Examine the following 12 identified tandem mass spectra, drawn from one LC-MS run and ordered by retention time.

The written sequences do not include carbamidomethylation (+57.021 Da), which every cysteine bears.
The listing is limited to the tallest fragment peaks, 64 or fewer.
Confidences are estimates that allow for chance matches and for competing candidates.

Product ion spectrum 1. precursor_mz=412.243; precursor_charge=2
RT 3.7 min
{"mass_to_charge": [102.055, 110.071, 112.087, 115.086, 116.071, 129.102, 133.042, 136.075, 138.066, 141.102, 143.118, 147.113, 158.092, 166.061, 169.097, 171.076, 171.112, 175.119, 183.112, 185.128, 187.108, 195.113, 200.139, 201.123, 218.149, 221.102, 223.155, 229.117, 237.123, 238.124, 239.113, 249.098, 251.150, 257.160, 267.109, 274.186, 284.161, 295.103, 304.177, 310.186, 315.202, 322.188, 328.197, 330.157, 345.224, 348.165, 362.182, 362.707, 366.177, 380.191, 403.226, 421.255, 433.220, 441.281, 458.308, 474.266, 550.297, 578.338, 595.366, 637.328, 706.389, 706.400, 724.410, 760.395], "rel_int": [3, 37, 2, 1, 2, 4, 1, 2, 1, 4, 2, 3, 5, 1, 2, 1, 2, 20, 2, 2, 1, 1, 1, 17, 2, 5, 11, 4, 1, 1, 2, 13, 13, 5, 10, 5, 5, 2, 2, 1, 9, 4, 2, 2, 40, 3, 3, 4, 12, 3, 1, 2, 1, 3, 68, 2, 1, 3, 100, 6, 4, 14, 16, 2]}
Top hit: VEHLAVR - 99%
Annotation: immonium E (102.055); immonium H (110.071); immonium R-NH3 (112.087); int(AV-CO) (143.118); y1-NH3 (158.092); int(AV) (171.112); y1 (175.119); int(LA) (185.128); a2 (201.123); int(HL-CO) (223.155); b2 (229.117); int(EH-CO) (239.113); int(EH-H2O) (249.098); int(HL) (251.150); y2-NH3 (257.160); int(EH) (267.109); y2 (274.186); int(HLA) (322.188); y3-NH3 (328.197); y3 (345.224); b3-H2O (348.165); int(EHL-H2O) (362.182); y6++ (362.707); b3 (366.177); int(EHL) (380.191); int(HLAV) (421.255); y4-NH3 (441.281); y4 (458.308); b5 (550.297); y5-NH3 (578.338); y5 (595.366); y6-H2O (706.400); y6 (724.410)

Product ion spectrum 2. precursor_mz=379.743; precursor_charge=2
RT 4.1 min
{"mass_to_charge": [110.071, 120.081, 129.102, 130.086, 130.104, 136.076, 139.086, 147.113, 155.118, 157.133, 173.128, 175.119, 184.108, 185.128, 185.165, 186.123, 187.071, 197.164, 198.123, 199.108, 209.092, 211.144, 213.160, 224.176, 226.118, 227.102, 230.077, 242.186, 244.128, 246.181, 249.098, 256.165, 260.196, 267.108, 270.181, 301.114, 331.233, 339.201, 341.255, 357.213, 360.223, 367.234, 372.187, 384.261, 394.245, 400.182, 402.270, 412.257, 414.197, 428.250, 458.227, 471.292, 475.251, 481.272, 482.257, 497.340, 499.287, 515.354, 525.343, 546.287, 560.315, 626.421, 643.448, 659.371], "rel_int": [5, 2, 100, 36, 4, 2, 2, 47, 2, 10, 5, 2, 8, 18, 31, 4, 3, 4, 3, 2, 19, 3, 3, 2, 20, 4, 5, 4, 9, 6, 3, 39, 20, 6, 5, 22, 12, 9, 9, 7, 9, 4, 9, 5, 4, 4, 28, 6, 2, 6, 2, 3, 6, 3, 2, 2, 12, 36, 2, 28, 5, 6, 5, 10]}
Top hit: DKLAAIK - 99%
Annotation: y1-H2O (129.102); y1-NH3 (130.086); y1-H2O M+1 (130.104); y1 (147.113); b2-H2O (226.118); b2-NH3 (227.102); y2-H2O (242.186); b2 (244.128); int(LAA) (256.165); y2 (260.196); y3 (331.233); b3-H2O (339.201); b3 (357.213); y4-H2O (384.261); y4 (402.270); b4 (428.250); a5 (471.292); b5-H2O (481.272); b5-NH3 (482.257); b5 (499.287); y5 (515.354); y6-NH3 (626.421); y6 (643.448)

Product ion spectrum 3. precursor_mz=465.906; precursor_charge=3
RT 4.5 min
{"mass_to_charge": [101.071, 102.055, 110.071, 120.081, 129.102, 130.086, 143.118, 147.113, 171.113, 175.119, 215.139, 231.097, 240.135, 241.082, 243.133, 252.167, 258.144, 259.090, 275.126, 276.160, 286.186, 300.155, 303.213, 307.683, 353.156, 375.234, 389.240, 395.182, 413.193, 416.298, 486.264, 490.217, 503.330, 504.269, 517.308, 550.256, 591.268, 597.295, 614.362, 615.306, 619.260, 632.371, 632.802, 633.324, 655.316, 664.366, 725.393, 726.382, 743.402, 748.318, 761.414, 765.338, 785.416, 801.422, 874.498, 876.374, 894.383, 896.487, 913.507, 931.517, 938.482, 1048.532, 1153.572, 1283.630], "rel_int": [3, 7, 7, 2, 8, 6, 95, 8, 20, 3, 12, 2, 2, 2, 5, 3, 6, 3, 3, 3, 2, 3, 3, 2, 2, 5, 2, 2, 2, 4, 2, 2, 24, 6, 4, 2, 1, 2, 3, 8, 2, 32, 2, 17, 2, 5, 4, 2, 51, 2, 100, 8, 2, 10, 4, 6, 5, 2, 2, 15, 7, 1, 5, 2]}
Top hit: LESQHHFQIEK - 99%
Annotation: immonium Q (101.071); immonium E (102.055); immonium H (110.071); immonium F (120.081); y1-H2O (129.102); y1-NH3 (130.086); y1 (147.113); a2 (215.139); b2 (243.133); y2-H2O (258.144); y3 (389.240); y10-H2O++ (632.802); y5 (664.366); y6 (801.422); y7 (938.482); y8-H2O (1048.532); y9 (1153.572)

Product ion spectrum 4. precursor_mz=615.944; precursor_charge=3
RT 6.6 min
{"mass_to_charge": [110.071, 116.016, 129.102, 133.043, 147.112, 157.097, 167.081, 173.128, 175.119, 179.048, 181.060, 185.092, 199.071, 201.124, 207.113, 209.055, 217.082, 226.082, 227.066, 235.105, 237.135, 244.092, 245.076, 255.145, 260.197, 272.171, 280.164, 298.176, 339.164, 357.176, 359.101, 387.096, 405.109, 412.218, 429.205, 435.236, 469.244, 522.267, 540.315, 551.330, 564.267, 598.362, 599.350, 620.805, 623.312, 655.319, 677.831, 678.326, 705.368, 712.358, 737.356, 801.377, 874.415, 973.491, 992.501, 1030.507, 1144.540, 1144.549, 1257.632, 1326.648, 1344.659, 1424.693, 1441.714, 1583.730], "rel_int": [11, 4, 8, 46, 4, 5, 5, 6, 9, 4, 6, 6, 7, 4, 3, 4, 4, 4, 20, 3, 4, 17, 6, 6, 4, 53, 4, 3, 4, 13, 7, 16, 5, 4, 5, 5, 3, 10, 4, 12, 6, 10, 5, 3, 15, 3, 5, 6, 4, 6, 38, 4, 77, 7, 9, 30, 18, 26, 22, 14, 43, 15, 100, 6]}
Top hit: EDCPSLNGVHNTSYPR - 99%
Annotation: immonium H (110.071); int(GV-CO) (129.102); immonium C(cam) (133.043); int(GV) (157.097); int(PS-H2O) (167.081); int(SL-CO) (173.128); y1 (175.119); int(PS) (185.092); int(SL) (201.124); a2 (217.082); b2-H2O (227.066); int(VH) (237.135); b2 (245.076); y2-NH3 (255.145); y2 (272.171); int(PSL-H2O) (280.164); int(PSL) (298.176); b3-H2O (387.096); b3 (405.109); int(PSLN) (412.218); y3 (435.236); y4 (522.267); y10-NH3++ (564.267); y11-NH3++ (620.805); y5 (623.312); y13-H2O++ (712.358); y6 (737.356); y14++ (801.377); y7 (874.415); y8 (973.491); y9 (1030.507); y10 (1144.549); y11 (1257.632); y12-H2O (1326.648); y12 (1344.659); y13-NH3 (1424.693); y13 (1441.714); y14-H2O (1583.730)

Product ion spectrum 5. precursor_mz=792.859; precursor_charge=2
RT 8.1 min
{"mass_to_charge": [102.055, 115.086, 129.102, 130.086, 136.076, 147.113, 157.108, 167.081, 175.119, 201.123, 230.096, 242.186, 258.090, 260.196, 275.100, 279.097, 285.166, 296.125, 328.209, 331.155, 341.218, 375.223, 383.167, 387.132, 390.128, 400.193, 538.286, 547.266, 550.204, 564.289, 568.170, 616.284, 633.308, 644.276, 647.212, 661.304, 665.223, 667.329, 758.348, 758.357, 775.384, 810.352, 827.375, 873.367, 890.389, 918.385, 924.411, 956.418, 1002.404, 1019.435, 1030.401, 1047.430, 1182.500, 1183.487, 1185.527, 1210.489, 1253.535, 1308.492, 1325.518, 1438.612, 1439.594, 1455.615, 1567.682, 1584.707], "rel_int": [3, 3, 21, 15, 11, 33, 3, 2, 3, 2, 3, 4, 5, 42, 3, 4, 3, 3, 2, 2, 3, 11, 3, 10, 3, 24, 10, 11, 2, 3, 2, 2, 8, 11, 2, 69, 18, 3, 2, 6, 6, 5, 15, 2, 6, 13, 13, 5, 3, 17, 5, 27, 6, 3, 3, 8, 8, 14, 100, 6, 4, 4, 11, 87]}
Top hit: RQDFNPCEYDLK - 99%
Annotation: immonium E (102.055); y1-H2O (129.102); y1-NH3 (130.086); immonium Y (136.076); y1 (147.113); int(PC-CO) (230.096); y2-H2O (242.186); int(PC) (258.090); y2 (260.196); int(YD) (279.097); b2 (285.166); y3 (375.223); b3-NH3 (383.167); int(PCE) (387.132); b3 (400.193); y4 (538.286); b4 (547.266); int(CEYD) (568.170); a5 (633.308); b5-NH3 (644.276); b5 (661.304); int(PCEYD) (665.223); y5 (667.329); b6 (758.357); a7 (890.389); b7 (918.385); y7 (924.411); a8 (1019.435); b8-NH3 (1030.401); b8 (1047.430); a9 (1182.500); y9 (1185.527); b9 (1210.489); b10-NH3 (1308.492); b10 (1325.518); b11 (1438.612); precursor (1584.707)

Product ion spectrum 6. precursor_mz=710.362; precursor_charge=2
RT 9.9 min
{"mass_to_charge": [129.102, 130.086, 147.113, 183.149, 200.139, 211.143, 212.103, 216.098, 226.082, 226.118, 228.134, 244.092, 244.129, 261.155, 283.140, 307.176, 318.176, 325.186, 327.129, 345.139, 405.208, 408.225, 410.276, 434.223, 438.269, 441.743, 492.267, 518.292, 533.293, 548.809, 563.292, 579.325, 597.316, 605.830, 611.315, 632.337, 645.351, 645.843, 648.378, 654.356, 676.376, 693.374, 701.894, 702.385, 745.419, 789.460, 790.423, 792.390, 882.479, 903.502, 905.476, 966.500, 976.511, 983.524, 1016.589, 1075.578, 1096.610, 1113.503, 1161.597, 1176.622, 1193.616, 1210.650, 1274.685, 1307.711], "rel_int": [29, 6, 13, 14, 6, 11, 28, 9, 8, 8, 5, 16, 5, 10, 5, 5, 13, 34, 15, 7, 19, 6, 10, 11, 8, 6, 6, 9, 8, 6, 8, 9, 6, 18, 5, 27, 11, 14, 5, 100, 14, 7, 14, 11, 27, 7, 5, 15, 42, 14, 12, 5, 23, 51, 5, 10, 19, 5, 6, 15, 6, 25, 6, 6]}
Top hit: NETVAICVVTADK - 99%
Annotation: y1-H2O (129.102); y1-NH3 (130.086); y1 (147.113); a2 (216.098); b2-H2O (226.082); b2 (244.092); y2-H2O (244.129); b3-H2O (327.129); b3 (345.139); y4 (434.223); y5 (533.293); y7 (792.390); y8 (905.476); y9 (976.511); y10 (1075.578); y11 (1176.622)

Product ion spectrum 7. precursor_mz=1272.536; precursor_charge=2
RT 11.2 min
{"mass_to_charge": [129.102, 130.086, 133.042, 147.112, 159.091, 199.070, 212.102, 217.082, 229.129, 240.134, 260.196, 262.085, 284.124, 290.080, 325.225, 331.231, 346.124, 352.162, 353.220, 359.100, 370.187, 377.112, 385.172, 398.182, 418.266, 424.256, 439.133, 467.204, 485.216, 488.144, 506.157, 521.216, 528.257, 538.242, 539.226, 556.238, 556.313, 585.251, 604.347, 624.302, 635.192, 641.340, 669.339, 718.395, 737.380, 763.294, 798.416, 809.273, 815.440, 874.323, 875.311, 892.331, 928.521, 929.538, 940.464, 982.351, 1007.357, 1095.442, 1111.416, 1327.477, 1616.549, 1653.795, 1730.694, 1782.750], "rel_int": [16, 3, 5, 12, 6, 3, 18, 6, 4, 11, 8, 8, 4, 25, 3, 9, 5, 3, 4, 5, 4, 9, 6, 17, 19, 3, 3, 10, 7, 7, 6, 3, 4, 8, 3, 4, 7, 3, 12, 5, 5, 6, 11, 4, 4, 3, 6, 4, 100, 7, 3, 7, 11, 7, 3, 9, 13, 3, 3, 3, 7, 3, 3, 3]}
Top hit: CESEEKEDGGGCYDIPNWSALK - 99%
Annotation: y1-H2O (129.102); y1-NH3 (130.086); a1 (133.042); y1 (147.112); immonium W (159.091); int(ES-H2O) (199.070); int(PN) (212.102); int(ES) (217.082); y2 (260.196); a2 (262.085); b2 (290.080); y3 (331.231); int(ESE) (346.124); b3-H2O (359.100); b3 (377.112); int(PNW) (398.182); y4 (418.266); int(PNWS) (485.216); b4-H2O (488.144); b4 (506.157); y5 (604.347); b5 (635.192); int(PNWSAL) (669.339); y6 (718.395); b6 (763.294); y7-NH3 (798.416); y7 (815.440); b7-H2O (874.323); b7-NH3 (875.311); b7 (892.331); y8 (928.521); b8 (1007.357); b14 (1616.549)

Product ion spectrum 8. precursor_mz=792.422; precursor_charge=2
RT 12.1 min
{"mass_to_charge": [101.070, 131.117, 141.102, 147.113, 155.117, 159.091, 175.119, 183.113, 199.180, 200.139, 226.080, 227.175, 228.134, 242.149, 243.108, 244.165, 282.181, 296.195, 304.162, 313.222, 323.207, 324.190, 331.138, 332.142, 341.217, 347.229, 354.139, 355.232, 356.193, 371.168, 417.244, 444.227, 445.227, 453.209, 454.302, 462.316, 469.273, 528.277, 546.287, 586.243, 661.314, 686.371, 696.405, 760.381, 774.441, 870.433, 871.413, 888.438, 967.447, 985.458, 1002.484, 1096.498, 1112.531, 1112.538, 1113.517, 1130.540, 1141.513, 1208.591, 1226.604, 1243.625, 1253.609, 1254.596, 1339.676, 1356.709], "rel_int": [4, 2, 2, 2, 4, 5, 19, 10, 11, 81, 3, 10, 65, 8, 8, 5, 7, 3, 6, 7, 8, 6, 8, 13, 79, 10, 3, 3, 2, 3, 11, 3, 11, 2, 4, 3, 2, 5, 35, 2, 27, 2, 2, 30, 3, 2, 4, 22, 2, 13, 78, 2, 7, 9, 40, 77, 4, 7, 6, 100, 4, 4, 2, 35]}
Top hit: NLLLQNQVDELER - 99%
Annotation: immonium Q (101.070); y1 (175.119); int(LL-CO) (199.180); a2 (200.139); int(LL) (227.175); b2 (228.134); int(LQ) (242.149); int(QN) (243.108); y2 (304.162); a3 (313.222); b3-H2O (323.207); b3-NH3 (324.190); b3 (341.217); int(LLQ) (355.232); int(LQN) (356.193); int(QNQ) (371.168); y3 (417.244); b4 (454.302); int(LLQN) (469.273); y4-H2O (528.277); y4 (546.287); y5 (661.314); b6 (696.405); y6 (760.381); y7-H2O (870.433); y7-NH3 (871.413); y7 (888.438); y8-NH3 (985.458); y8 (1002.484); y9-H2O (1112.531); y9-NH3 (1113.517); y9 (1130.540); y10-NH3 (1226.604); y10 (1243.625); y11-NH3 (1339.676); y11 (1356.709)

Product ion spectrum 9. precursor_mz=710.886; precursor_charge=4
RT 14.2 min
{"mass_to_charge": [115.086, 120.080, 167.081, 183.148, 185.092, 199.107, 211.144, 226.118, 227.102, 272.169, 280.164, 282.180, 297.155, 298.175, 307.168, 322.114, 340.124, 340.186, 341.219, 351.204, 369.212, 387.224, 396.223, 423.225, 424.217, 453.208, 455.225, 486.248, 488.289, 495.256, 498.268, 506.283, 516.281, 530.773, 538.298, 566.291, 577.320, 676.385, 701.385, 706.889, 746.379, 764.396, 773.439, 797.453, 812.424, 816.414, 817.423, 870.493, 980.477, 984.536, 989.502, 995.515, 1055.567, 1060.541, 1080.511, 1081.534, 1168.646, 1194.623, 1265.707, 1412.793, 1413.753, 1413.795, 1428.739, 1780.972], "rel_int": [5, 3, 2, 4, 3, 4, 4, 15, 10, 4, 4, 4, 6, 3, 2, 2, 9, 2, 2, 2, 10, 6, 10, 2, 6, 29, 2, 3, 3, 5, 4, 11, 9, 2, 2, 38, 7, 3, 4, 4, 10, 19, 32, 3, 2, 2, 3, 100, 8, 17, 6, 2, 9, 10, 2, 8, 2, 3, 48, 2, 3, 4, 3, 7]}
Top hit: DSHLIPTPQAPSIAFPLANPPVAPHPR - 99%
Annotation: immonium F (120.080); int(PS-H2O) (167.081); int(IP-CO) (183.148); int(PS) (185.092); int(PT) (199.107); int(IP) (211.144); int(PQ) (226.118); y2 (272.169); int(PSI-H2O) (280.164); int(PLA) (282.180); int(PQA) (297.155); int(PSI) (298.175); b3-H2O (322.114); b3 (340.124); int(APSI) (369.212); y7++ (387.224); int(PLAN) (396.223); int(PTPQ) (424.217); b4 (453.208); b9-H2O++ (486.248); b9++ (495.256); y4 (506.283); int(PSIAF) (516.281); b10++ (530.773); a5 (538.298); b5 (566.291); y5 (577.320); y6 (676.385); y13++ (706.889); b7-H2O (746.379); b7 (764.396); y7 (773.439); y8 (870.493); y9 (984.536); b9 (989.502); y10 (1055.567); b10 (1060.541); y11 (1168.646); y12 (1265.707); y13 (1412.793); y13 M+1 (1413.795); b14 (1428.739); y17 (1780.972)

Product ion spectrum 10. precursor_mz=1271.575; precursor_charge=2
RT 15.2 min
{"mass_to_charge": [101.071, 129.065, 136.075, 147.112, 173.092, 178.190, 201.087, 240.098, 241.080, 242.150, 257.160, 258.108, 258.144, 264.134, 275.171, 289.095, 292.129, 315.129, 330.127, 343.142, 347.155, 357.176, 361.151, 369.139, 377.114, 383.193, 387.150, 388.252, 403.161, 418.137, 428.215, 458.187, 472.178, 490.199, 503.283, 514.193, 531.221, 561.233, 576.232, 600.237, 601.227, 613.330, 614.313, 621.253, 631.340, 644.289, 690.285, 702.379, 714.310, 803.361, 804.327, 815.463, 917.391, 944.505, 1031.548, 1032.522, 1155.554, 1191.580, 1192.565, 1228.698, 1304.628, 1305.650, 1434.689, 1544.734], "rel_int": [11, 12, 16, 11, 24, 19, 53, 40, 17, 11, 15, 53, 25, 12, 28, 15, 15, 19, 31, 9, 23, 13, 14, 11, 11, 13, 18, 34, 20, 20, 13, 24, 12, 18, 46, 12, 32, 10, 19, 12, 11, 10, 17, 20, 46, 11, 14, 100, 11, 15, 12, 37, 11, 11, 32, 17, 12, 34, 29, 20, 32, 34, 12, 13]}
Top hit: AEEQYSLCQELCSELAQDLQK - 99%
Annotation: immonium Q (101.071); immonium Y (136.075); y1 (147.112); a2 (173.092); b2 (201.087); int(EQ-H2O) (240.098); int(LQ) (242.150); y2-H2O (257.160); int(EQ) (258.108); y2-NH3 (258.144); int(QY-CO) (264.134); y2 (275.171); int(CQ) (289.095); int(QY) (292.129); int(AQD) (315.129); b3 (330.127); int(SLC-H2O) (343.142); int(QDL) (357.176); int(SLC) (361.151); int(EEQ-H2O) (369.139); int(CSE) (377.114); int(EEQ) (387.150); y3 (388.252); int(ELC) (403.161); int(CQE) (418.137); int(LAQD) (428.215); b4 (458.187); int(ELCS) (490.199); y4 (503.283); int(LCQE) (531.221); y5-H2O (613.330); y5-NH3 (614.313); b5 (621.253); y5 (631.340); y6 (702.379); b7-H2O (803.361); y7 (815.463); y8 (944.505); y9 (1031.548); y10 (1191.580); y13-NH3 (1544.734)

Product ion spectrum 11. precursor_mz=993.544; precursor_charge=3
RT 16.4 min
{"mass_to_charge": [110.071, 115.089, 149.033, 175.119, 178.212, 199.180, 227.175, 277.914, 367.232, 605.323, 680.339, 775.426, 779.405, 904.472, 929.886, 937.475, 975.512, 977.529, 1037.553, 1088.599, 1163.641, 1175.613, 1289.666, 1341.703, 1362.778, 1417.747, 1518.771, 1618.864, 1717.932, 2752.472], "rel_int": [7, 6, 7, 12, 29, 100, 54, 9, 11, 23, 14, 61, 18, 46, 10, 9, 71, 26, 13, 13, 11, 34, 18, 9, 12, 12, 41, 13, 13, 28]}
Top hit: LIASVSQDLVHVVVTQNSLAEGISETLR - 90%
Annotation: immonium H (110.071); y1 (175.119); a2 (199.180); b2 (227.175); b4-H2O (367.232); y5 (605.323); y7 (775.426); y8 (904.472); y9 (975.512); y10 (1088.599); b11 (1163.641); y11 (1175.613); y12 (1289.666); y14 (1518.771); y26 (2752.472)

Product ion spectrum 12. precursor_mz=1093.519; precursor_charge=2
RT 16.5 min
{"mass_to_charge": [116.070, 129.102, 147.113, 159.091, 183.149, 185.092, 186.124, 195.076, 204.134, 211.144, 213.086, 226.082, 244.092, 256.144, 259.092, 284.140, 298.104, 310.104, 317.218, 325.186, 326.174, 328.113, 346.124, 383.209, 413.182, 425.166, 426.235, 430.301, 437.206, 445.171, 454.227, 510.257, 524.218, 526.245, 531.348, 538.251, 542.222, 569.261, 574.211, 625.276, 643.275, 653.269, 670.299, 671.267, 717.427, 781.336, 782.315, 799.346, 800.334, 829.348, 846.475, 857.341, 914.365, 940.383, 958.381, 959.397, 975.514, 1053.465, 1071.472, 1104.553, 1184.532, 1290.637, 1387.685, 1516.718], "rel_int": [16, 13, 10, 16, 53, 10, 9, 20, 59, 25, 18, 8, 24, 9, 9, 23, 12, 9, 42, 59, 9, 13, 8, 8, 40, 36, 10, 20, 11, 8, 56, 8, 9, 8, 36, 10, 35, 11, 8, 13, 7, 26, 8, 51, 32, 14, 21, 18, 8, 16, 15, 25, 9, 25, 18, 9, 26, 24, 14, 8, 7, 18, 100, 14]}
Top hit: ETDPLNEPWEEEWTLLGK - 99%
Annotation: y1-H2O (129.102); y1 (147.113); immonium W (159.091); int(PL-CO) (183.149); y2-H2O (186.124); y2 (204.134); int(PL) (211.144); b2-H2O (213.086); int(NE-H2O) (226.082); int(NE) (244.092); int(PW-CO) (256.144); int(EE) (259.092); int(PW) (284.140); y3 (317.218); int(PLN) (325.186); b3-H2O (328.113); b3 (346.124); int(EPW) (413.182); b4-H2O (425.166); y4 (430.301); int(WEE) (445.171); int(PLNE) (454.227); y5 (531.348); b5-H2O (538.251); int(EPWE) (542.222); int(WEEE) (574.211); b6 (670.299); int(PWEEE) (671.267); y6 (717.427); b7-H2O (781.336); b7-NH3 (782.315); b7 (799.346); y7 (846.475); int(PWEEEW) (857.341); y8 (975.514); y9 (1104.553); y10 (1290.637); y11 (1387.685); y12 (1516.718)

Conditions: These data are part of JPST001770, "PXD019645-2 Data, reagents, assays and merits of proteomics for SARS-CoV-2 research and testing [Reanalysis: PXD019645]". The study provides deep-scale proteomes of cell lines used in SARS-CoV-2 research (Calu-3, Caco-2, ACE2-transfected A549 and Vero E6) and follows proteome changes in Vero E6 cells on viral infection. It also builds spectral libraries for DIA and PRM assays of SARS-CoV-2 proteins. The protease used was trypsin. Spectra were acquired on Orbitrap Fusion Lumos.